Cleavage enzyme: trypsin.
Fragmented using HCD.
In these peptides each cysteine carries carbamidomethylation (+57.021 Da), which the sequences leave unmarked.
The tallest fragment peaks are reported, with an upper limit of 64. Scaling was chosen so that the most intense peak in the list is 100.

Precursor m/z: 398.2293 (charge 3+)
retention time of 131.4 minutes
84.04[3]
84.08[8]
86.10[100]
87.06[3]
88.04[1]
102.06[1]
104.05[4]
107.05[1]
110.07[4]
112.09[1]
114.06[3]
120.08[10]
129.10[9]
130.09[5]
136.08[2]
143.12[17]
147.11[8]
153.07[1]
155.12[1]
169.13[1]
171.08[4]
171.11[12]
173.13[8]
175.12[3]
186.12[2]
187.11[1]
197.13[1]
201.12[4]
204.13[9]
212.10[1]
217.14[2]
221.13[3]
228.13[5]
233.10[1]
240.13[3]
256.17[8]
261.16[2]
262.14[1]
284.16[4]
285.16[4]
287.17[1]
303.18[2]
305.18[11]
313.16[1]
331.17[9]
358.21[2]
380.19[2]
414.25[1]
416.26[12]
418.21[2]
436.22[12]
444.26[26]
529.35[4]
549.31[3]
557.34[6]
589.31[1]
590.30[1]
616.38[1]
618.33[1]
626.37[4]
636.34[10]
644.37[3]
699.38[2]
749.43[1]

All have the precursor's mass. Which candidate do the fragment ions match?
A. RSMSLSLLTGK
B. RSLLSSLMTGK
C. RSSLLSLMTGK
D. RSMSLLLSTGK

RSSLLSLMTGK, listed as C. Looking at matched b and y ions, we get 3 for A, 8 for B, 11 for C and 3 for D.

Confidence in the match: 99%
What each peak is: 86.10 is imm(L/I), 444.26 is b(4), 416.26 is a(4), 436.22 is y(4), 305.18 is y(3), 636.34 is y(6), 204.13 is y(2), 331.17 is b(3), 129.10 is y(1)-H2O, 84.08 is imm(K-NH3), 147.11 is y(1), 173.13 is internal SL-CO, 557.34 is b(5), 130.09 is y(1)-NH3, 201.12 is internal SL, 104.05 is imm(M), 626.37 is b(6)-H2O, 529.35 is a(5), 644.37 is b(6), 549.31 is y(5), 186.12 is y(2)-H2O, 418.21 is y(4)-H2O, 303.18 is a(3), 616.38 is a(6), 618.33 is y(6)-H2O, 112.09 is imm(R-NH3), 233.10 is internal MT, 749.43 is y(7), 187.11 is y(2)-NH3, 287.17 is y(3)-H2O, 313.16 is b(3)-H2O